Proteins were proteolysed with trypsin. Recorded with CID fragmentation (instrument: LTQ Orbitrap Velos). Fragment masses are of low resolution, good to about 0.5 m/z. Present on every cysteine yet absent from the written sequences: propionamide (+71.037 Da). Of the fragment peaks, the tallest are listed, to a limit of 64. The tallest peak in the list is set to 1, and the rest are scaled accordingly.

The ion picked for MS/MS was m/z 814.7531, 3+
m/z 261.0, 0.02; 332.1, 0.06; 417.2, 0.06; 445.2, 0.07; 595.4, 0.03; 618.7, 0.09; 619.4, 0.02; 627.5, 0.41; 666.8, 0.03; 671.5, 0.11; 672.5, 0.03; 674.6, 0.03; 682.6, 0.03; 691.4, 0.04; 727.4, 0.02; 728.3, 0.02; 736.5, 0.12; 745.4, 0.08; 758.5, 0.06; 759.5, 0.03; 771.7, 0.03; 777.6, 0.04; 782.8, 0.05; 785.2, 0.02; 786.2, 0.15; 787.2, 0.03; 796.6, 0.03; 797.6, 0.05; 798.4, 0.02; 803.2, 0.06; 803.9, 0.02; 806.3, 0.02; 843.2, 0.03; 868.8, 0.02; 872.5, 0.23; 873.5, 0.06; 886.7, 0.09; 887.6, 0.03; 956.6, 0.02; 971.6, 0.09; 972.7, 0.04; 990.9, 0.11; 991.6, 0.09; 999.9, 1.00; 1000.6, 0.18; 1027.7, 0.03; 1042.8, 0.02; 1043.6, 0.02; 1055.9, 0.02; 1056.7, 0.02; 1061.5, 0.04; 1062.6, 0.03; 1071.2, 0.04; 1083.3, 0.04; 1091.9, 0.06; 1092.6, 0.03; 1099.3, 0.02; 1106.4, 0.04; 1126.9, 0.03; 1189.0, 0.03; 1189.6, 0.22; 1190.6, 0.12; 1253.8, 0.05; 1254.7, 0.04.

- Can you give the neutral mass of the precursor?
  The value is 2441.237 Da, the product of (m/z − 1.00728) and 3.

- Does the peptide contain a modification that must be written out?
  No, none to report.

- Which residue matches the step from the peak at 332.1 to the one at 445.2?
  The match is leucine or isoleucine (L/I): gap 113.1, residue mass 113.1.

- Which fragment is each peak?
  999.9: y19 2+
627.5: y13 2+
872.5: y9
1189.6: b10
786.2: b14 2+
736.5: b13 2+
1190.6: b10 isotope
671.5: y7 or b6
990.9: y19-H2O 2+ or y19-NH3 2+
618.7: y13-H2O 2+
886.7: y17 2+ or b16 2+
971.6: y10
445.2: b4
332.1: b3
1091.9: y21 2+
758.5: y8
873.5: y9 isotope
1253.8: y13
1106.4: b21 2+
691.4: y14 2+
1254.7: y13 isotope
972.7: y10 isotope
759.5: y8 isotope
843.2: b15 2+
595.4: b10 2+
1042.8: y11
261.0: b2

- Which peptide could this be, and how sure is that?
  MEAIPEKYVQPNAVNSPSLAAGR - 99%

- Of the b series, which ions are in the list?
  b2, b3, b4, b10, b13, b14, b15 and b21.

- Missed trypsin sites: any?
  Total missed: 1 (after K7).

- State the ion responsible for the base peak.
  At m/z 999.9: y19 2+, corresponding to the last 19 residues (PEKYVQPNAVNSPSLAAGR), charge 2+.